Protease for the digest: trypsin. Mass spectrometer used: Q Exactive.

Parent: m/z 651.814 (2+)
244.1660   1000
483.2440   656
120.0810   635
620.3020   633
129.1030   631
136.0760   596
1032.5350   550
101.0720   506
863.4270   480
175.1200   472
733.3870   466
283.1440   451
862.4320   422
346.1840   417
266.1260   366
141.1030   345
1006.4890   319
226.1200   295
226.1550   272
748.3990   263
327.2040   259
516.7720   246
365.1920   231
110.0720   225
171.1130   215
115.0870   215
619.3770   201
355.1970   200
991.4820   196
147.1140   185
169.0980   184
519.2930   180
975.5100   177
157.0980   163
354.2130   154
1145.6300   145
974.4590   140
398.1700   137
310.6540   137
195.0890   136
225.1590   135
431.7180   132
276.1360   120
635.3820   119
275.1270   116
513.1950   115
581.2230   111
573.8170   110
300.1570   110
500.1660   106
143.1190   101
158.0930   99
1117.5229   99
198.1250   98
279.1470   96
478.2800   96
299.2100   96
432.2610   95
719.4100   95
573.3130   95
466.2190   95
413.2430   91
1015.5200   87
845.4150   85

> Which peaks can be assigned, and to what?
mz,ion
101.07,Q immonium
120.08,F immonium
129.10,y1-H2O+
141.10,a2+
147.11,y1+
169.10,b2+
226.16,y2-H2O+
244.17,y2+
279.15,b3-H2O+
354.21,y3-H2O+
355.20,y3-NH3+
398.17,int PQGD
513.20,int PQGDD
519.29,y4+
719.41,y6+
1006.49,y9+
1117.52,y10-NH3+

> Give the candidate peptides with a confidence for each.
{"APQGDDTVFQPK": "90%"}

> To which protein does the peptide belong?
NADH-ubiquinone oxidoreductase 21.3 kDa subunit (B13D24.010, P25710), residues 2 to 13.